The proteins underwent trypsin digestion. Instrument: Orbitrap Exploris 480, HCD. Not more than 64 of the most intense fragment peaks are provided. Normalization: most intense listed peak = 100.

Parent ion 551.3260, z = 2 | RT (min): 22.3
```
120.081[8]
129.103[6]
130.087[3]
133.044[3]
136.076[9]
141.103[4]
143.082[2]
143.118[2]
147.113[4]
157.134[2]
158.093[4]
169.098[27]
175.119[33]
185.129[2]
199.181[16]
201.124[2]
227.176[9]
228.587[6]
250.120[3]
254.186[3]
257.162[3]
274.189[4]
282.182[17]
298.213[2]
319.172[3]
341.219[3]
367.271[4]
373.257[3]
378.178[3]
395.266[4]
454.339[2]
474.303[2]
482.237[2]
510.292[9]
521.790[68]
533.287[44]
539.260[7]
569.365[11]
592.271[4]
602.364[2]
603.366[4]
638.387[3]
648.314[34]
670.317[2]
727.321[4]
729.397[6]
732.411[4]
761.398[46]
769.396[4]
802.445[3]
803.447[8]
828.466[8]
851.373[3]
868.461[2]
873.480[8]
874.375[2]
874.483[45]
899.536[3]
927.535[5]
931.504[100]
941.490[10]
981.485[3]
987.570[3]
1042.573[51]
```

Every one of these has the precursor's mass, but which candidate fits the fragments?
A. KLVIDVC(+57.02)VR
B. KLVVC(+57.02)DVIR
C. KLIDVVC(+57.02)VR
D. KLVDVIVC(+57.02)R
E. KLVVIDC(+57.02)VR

Option: A; peptide: KLVIDVC(+57.02)VR.

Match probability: 85%
Competing matches: KLVIDC(+57.02)VVR (prob. 5%); KVLIDVC(+57.02)VR (prob. 5%)
Fragment ions for the first candidate:
175.12 → y1
274.19 → y2
533.29 → y4
648.31 → y5
761.40 → y6
454.34 → b4
569.37 → b5
828.47 → b7
927.54 → b8
158.09 → y1-NH3
257.16 → y2-NH3
899.54 → a8
133.04 → imm(C(cam))